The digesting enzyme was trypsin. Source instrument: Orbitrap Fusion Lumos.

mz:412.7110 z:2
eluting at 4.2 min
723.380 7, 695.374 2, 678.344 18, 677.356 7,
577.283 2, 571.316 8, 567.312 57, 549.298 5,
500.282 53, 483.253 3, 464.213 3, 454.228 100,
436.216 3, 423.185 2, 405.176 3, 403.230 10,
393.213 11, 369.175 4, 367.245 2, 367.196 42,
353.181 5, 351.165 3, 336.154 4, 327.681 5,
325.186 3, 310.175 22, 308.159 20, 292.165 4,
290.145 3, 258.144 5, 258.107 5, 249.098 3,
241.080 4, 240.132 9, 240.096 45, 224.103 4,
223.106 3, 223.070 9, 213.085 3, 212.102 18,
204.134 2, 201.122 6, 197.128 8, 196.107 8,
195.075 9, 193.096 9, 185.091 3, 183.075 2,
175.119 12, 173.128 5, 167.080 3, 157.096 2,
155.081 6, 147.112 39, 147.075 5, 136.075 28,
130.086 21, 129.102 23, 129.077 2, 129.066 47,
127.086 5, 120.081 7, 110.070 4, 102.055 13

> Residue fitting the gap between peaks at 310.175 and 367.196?
Delta = 57.021; match: glycine (G) (residue mass 57.021).

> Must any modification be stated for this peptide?
The answer is no.

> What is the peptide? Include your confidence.
* EQLSGYK - near certain, 99%

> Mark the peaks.
ion	m/z
a1	102.055
y1-H2O	129.102
y1-NH3	130.086
Y immonium	136.075
y1	147.112
LS-CO internal	173.128
LS internal	201.122
b2-H2O	240.096
LSG-H2O internal	240.132
b2-NH3	241.080
b2	258.107
LSG internal	258.144
y2-H2O	292.165
y2	310.175
b3-H2O	353.181
y3	367.196
y4-H2O	436.216
y4	454.228
y5-H2O	549.298
y5	567.312
y6-H2O	677.356
y6-NH3	678.344
y6	695.374

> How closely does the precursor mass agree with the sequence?
The theoretical m/z is 412.7111, which gives an error of -0.2 ppm.